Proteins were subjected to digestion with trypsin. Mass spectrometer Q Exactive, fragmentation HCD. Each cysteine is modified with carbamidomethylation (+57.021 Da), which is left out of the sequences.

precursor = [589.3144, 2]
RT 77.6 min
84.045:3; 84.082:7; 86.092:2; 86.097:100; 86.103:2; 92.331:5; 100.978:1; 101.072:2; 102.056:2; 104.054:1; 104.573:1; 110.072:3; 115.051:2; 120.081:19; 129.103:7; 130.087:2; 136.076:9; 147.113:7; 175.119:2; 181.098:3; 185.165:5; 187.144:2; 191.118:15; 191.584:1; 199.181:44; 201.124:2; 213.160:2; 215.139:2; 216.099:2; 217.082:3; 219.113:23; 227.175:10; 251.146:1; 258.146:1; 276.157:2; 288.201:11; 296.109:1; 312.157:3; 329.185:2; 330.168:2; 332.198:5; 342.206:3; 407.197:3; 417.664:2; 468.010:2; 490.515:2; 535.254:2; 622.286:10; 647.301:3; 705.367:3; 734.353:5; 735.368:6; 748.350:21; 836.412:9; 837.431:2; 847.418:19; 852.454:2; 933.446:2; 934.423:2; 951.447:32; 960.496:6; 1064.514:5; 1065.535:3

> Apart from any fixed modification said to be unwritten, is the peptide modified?
No.

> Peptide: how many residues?
It has 10 residues.

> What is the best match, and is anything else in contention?
LLDTLSQMEK [almost certain]

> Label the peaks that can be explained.
147.113 [y1 +K], 276.157 [y2 +E], 407.197 [y3 +M], 535.254 [y4 +Q], 622.286 [y5 +S], 735.368 [y6 +L], 836.412 [y7 +T], 951.447 [y8 +D], 1064.514 [y9 +L], 227.175 [b2 +LL], 342.206 [b3 +D], 129.103 [y1-H2O], 130.087 [y1-NH3], 258.146 [y2-H2O], 933.446 [y8-H2O], 934.423 [y8-NH3], 199.181 [a2], 187.144 [internal TL-CO], 201.124 [internal LS], 215.139 [internal TL], 216.099 [internal SQ], 217.082 [internal DT], 312.157 [internal LDT-H2O], 330.168 [internal LDT], 84.045 [E-H2O immonium], 84.082 [K-NH3 immonium], 86.097 [L/I immonium], 101.072 [Q immonium], 102.056 [E immonium], 104.054 [M immonium]

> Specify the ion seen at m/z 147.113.
Peak m/z 147.113 -> y1: the last residue (K), charge 1+.